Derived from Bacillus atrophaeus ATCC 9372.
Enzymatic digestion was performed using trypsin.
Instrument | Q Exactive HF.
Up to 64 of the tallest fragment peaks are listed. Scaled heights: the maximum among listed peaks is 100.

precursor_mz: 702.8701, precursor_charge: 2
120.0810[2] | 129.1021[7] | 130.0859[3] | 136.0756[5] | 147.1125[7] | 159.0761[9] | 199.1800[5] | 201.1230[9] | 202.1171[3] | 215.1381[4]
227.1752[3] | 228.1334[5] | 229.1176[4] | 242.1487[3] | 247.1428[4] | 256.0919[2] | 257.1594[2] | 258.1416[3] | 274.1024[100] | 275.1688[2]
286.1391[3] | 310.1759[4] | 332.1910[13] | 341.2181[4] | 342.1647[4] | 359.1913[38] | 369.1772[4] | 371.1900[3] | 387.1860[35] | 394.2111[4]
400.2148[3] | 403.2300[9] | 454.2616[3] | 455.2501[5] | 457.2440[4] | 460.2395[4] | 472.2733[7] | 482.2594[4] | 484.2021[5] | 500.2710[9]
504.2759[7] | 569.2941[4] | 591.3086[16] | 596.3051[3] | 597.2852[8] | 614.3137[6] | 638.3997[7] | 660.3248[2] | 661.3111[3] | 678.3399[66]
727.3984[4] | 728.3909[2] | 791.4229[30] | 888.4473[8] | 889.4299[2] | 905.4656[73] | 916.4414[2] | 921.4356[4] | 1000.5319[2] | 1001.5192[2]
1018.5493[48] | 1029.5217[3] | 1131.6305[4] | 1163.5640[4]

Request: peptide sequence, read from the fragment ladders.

Neutral mass 1403.726 Da (precursor m/z 702.8701, 2+).

Start at 19.018 (water plus a proton) and follow the y series from the C-terminus:
y1 147.1125: +128.0947 = K
y2 275.1688: +128.0563 = Q
y3 332.1910: +57.0222 = G
y4 403.2300: +71.0390 = A
y5 504.2759: +101.0459 = T
y6 591.3086: +87.0327 = S
y7 678.3399: +87.0313 = S
y8 791.4229: +113.0830 = L/I
y9 905.4656: +114.0427 = N
y10 1018.5493: +113.0837 = L/I
y11 1131.6305: +113.0812 = L/I
Remaining mass between the last y ion and MH+: 273.10 = possibly C(+57.02) + L/I, or S + W (order not shown)

Reading the b ions from the N-terminus, with a proton (1.007) as the start:
b2 159.0761: +158.0688 = possibly A + S, or G + T (order not shown)
b3 274.1024: +115.0263 = D
b4 387.1860: +113.0836 = L/I
b5 500.2710: +113.0850 = L/I
b6 614.3137: +114.0427 = N
b7 727.3984: +113.0847 = L/I

These steps get as far as [158.0688]DLLNLSSTAGQK, leaving the gaps open. L = Leu or Ile.

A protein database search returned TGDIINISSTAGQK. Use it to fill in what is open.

TG accounts for the 158.0688 gap (calc. 158.069).
Peptide mass: 1403.726 Da (calculated).

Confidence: firm
Marked peaks:
mz,ion
147.11,y1
275.17,y2
332.19,y3
403.23,y4
504.28,y5
591.31,y6
678.34,y7
791.42,y8
905.47,y9
1018.55,y10
1131.63,y11
159.08,b2
274.10,b3
387.19,b4
500.27,b5
614.31,b6
727.40,b7
129.10,y1-H2O
130.09,y1-NH3
257.16,y2-H2O
258.14,y2-NH3
660.32,y7-H2O
661.31,y7-NH3
888.45,y9-NH3
1000.53,y10-H2O
1001.52,y10-NH3
256.09,b3-H2O
369.18,b4-H2O
482.26,b5-H2O
596.31,b6-H2O
597.29,b6-NH3
359.19,a4
472.27,a5
199.18,int(II-CO)
201.12,int(IS)
227.18,int(II)
228.13,int(IN)
229.12,int(DI)
286.14,int(GDI)
341.22,int(IIN)